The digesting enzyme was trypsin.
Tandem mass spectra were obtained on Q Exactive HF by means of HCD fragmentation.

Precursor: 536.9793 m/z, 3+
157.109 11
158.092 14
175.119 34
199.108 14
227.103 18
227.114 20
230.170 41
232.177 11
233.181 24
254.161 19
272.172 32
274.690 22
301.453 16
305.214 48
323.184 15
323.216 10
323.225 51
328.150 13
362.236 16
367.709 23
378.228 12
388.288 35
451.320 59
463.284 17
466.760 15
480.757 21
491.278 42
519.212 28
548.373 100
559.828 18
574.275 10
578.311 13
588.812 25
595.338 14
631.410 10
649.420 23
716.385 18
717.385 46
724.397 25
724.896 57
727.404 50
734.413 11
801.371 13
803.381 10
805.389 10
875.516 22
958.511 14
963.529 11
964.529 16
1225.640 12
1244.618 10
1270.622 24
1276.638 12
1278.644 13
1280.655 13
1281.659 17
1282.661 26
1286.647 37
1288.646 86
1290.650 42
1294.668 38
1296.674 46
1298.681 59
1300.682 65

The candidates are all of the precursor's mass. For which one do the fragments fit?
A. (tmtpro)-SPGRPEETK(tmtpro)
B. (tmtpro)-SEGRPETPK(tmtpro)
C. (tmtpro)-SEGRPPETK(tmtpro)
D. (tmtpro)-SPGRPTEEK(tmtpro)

(B)
For the b and y ions, the match counts are 1 for A, 9 for B, 5 for C and 1 for D.

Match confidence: 0.98
Fragment assignments: y2^2+ = 274.69, whole tag = 305.21, PET internal = 328.15, b4^2+ = 367.71, y1 = 451.32, b6^2+ = 480.76, y2 = 548.37, b3 = 578.31, y3-H2O = 631.41, y3 = 649.42, b4-NH3 = 717.39, b4 = 734.41, y5 = 875.52